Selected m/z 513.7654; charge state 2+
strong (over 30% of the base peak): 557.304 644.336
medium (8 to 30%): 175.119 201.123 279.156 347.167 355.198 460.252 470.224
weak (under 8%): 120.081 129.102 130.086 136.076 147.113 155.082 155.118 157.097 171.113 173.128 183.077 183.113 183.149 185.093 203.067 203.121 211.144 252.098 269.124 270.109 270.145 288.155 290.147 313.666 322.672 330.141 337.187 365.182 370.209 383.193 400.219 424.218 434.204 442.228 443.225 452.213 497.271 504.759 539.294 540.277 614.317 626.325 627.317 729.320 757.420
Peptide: (-17.03)-QASLSPLGDR
Assignment confidence: very strong
Mods: cyclisation to pyroglutamate on the N-terminus; Chemical formula: C43H71N13O16; Monoisotopic mass: 1025.5142 Da; Error: +2.0 ppm; Bonds covered: 8 of 9; Measured neutral mass: 1025.516 Da; Residues whose order the peaks leave open: Q1-A2
Interpreted peaks:
- 155.082: a2
- 157.097: int. SP-CO
- 171.113: int. LG
- 173.128: int. SL-CO
- 175.119: y1
- 183.077: b2
- 183.113: int. SL-H2O
- 183.149: int. PL-CO
- 185.093: int. SP
- 201.123: int. SL
- 211.144: int. PL
- 252.098: b3-H2O
- 270.109: b3
- 270.145: int. SLS-H2O
- 279.156: y5(2+)
- 288.155: int. SLS
- 290.147: y2
- 313.666: y6-H2O(2+)
- 322.672: y6(2+)
- 330.141: y3-NH3
- 347.167: y3
- 355.198: a4
- 365.182: b4-H2O
- 370.209: y7-H2O(2+)
- 383.193: b4
- 442.228: a5
- 443.225: y4-NH3
- 452.213: b5-H2O
- 460.252: y4
- 470.224: b5
- 504.759: precursor-H2O(2+)
- 539.294: y5-H2O
- 540.277: y5-NH3
- 557.304: y5
- 626.325: y6-H2O
- 644.336: y6
- 757.420: y7

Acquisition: Organism(s): Homo sapiens. Fragment ions were generated by HCD.